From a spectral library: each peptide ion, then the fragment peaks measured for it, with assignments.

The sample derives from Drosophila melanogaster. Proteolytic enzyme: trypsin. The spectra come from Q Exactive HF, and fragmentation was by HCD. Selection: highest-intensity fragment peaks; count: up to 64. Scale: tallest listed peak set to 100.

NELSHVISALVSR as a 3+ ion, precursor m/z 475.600
102.055 10 immonium E
110.072 20 immonium H
120.081 6
136.076 6
147.113 6
157.060 5
157.133 7 int. AL-CO
175.119 15 y1
181.060 5
185.056 6
185.128 4 int. AL
185.165 6
199.071 10
201.124 5 int. LS
209.139 5 int. HV-CO
216.098 23 a2
217.004 8
225.098 16 int. SH
226.082 12 b2-H2O
237.135 7 int. HV
237.655 5 y4^2+
244.093 16 b2
245.124 6 y2-NH3
262.151 28 y2
272.161 4 int. ISA
303.472 10
320.172 6 int. LSH-H2O
324.166 14 int. SHV
338.181 11 int. LSH
344.195 4 y3-NH3
357.177 5 b3
361.219 58 y3
409.257 7
419.243 4
437.252 13 int. LSHV
491.295 19 y9^2+
522.231 6
534.809 11 y10^2+
545.342 29 y5
547.214 10
553.268 5 a5
563.259 6 b5-H2O
564.246 6 b5-NH3
581.269 14 b5
591.354 8 y11^2+
614.362 5 y6-H2O
621.301 12
632.373 100 y6
632.492 5
646.287 11
646.868 5 y12-H2O^2+
652.342 5 a6
663.311 7 b6-NH3
680.336 12 b6
734.382 4
745.456 74 y7
759.377 4
803.400 7
844.526 38 y8
846.392 4
874.443 5
934.479 4
981.580 4 y9
1068.615 4 y10
ID confidence: confident